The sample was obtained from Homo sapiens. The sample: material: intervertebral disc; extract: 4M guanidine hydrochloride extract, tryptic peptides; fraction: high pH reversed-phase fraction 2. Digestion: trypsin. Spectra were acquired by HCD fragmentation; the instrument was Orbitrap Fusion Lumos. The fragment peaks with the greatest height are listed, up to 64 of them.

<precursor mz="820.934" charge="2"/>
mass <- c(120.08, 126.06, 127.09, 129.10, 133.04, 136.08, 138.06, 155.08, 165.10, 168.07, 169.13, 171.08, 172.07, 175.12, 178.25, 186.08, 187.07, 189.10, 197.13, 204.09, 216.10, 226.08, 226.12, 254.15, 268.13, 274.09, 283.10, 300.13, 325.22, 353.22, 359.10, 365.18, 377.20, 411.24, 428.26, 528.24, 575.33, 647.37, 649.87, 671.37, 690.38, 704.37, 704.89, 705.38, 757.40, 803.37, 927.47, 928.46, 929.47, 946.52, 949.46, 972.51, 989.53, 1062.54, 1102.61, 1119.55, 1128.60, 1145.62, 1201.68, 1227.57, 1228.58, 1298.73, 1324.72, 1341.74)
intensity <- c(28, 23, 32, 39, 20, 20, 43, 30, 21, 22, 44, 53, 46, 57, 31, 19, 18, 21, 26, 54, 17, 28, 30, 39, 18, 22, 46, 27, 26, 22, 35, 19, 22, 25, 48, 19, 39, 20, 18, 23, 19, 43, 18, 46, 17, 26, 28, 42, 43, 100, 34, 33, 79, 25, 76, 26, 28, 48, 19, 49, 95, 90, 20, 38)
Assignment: GNQPVGVGLEAAK[Carbamyl]TEK
P(correct): 0.25
Also possible: none found
Peak assignments:
129.10: y1-H2O
172.07: b2
283.10: b3-NH3
300.13: b3
377.20: y3
671.37: y13^2+
690.38: y6
989.53: y9
1128.60: y11-NH3
1145.62: y11
1324.72: y13-NH3
1341.74: y13